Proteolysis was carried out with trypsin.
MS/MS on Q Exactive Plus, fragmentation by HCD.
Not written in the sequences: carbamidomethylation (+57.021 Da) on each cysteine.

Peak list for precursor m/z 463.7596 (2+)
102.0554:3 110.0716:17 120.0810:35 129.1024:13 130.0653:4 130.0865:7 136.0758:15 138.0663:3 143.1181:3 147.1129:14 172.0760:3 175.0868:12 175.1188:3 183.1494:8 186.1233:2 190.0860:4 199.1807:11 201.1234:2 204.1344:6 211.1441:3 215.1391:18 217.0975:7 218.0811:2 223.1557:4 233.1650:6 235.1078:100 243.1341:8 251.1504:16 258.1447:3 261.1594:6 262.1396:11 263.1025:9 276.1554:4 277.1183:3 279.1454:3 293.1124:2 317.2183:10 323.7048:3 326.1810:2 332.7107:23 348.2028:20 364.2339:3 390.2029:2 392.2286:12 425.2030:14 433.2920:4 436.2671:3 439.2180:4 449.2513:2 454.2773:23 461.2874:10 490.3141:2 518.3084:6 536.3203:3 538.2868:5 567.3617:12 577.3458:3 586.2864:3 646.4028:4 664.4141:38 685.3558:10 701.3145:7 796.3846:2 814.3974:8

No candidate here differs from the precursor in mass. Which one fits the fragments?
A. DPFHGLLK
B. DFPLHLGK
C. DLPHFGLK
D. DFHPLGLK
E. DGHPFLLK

The answer is B, DFPLHLGK. Count of matched b and y ions: 2 for A, 8 for B, 2 for C, 5 for D and 1 for E.

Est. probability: 99%
Interpreted peaks:
235.1078	a2
664.4141	y6
120.0810	immonium F
332.7107	y6++
454.2773	y4
348.2028	int PLH
110.0716	immonium H
251.1504	int LH
147.1129	y1
129.1024	y1-H2O
567.3617	y5
461.2874	int PLHL
317.2183	y3
263.1025	b2
183.1494	int PL-CO
130.0865	y1-NH3
204.1344	y2
518.3084	int PLHLG
223.1557	int LH-CO
436.2671	y4-H2O
364.2339	int LHL
211.1441	int PL
186.1233	y2-H2O